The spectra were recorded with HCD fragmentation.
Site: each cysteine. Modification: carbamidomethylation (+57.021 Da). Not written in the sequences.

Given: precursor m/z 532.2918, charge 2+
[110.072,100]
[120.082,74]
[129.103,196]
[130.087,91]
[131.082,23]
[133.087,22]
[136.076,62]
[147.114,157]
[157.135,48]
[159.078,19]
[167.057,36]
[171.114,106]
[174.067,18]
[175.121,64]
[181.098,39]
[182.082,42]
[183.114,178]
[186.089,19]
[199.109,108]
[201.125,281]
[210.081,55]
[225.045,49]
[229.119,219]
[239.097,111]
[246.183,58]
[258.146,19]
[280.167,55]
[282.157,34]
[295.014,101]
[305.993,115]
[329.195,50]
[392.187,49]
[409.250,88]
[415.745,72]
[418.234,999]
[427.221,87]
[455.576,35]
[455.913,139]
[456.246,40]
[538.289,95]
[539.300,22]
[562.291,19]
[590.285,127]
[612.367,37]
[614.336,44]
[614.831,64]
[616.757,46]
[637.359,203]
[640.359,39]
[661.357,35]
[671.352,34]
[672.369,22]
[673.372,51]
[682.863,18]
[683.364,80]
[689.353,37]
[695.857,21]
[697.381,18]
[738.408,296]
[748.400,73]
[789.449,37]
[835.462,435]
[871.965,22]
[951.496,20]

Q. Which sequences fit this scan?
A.
1. LDPTVEYVK, 99%

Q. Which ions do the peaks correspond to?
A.
129.103: y1-H2O
130.087: y1-NH3
136.076: imm. Y
147.114: y1
171.114: internal-PT-CO
181.098: internal-PT-H2O
199.109: internal-PT
201.125: a2
229.119: b2
246.183: y2
392.187: internal-VEY
409.250: y3
418.234: y7^2+
427.221: b4
538.289: y4
590.285: internal-PTVEY
637.359: y5
689.353: internal-PTVEYV
738.408: y6
835.462: y7